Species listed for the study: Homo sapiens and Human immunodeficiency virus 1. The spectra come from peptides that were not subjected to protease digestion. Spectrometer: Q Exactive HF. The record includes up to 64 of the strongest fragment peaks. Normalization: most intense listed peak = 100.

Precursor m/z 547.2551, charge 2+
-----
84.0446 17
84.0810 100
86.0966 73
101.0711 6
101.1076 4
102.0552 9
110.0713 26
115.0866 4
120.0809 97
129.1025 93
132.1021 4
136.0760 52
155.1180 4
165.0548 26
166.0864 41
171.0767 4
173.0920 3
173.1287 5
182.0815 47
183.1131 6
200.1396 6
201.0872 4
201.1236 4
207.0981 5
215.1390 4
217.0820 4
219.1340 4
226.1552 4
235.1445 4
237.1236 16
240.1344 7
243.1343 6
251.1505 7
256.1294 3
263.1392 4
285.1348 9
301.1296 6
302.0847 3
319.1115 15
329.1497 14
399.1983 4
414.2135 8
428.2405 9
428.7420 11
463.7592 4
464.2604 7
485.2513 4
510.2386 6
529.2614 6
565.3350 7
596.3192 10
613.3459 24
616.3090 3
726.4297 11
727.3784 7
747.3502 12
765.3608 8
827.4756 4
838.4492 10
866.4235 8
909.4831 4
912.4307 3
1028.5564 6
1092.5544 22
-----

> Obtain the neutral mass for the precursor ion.
(m/z − 1.00728) × 2 = 1092.496 Da.

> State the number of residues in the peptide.
Its length is 9 residues.

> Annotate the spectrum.
84.08  immonium K-NH3
120.08  immonium F
136.08  immonium Y
182.08  y1
329.15  y2
747.35  b7-H2O
765.36  b7
510.24  b4
183.11  b2-NH3
200.14  b2
101.11  a1
912.43  b8
256.13  int PGT

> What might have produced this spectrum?
KAM(ox)YPGTFY 0.99